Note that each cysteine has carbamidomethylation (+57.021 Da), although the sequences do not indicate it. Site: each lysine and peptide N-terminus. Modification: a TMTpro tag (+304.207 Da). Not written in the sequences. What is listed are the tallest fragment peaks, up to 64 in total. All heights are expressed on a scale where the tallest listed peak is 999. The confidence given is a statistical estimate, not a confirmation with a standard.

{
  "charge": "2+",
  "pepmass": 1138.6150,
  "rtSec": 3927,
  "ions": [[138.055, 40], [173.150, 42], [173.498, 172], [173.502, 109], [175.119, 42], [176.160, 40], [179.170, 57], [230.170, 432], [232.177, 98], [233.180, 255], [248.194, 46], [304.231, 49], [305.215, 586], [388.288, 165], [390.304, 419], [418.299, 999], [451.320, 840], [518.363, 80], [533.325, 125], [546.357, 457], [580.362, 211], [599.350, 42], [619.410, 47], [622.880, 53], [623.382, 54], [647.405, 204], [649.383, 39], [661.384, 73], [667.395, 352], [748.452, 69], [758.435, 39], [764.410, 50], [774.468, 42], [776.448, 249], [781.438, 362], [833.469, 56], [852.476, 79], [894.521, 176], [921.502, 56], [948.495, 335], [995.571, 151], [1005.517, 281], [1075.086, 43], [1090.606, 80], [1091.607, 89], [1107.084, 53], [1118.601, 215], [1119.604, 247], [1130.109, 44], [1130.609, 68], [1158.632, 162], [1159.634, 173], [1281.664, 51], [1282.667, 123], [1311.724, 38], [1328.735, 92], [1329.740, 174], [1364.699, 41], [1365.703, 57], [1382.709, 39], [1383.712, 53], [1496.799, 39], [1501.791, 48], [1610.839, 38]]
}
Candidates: {"LQTEGDGIYTLNSEK": "high"}
PTMs: only the fixed ones | Elemental formula: C87[13C]14H164N20[15N]4O34 | Calculated monoisotopic mass: 2275.2193 Da | Error: -1.7 ppm | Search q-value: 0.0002 | Protein: Haptoglobin (Hp, P06866) | Residues: 58-72 | Neutral mass: 2275.215 Da | Residues the ladder does not order: none
What each peak is: cleaved tag 305.215; a1 390.304; b1 418.299; y1 451.320; a2 518.363; b2 546.357; y2 580.362; a3 619.410; b3 647.405; y3-H2O 649.383; y3 667.395; a4 748.452; b4-H2O 758.435; y4-NH3 764.410; b4 776.448; y4 781.438; b5 833.469; y5 894.521; b6 948.495; y6 995.571; b7 1005.517; a8 1090.606; a8 isotope 1091.607; b8 1118.601; b8 isotope 1119.604; precursor-NH3++ 1130.109; precursor-NH3++ isotope 1130.609; y7 1158.632; y7 isotope 1159.634; b9 1281.664; y9 1328.735; b10-H2O 1364.699; b10-H2O isotope 1365.703; b10 1382.709; b10 isotope 1383.712

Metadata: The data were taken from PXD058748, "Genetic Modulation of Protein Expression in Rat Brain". In terms of species, the sample is from Rattus norvegicus. Cleaved with trypsin. The peptide ions were fragmented by HCD; the mass spectrometer was Orbitrap Fusion.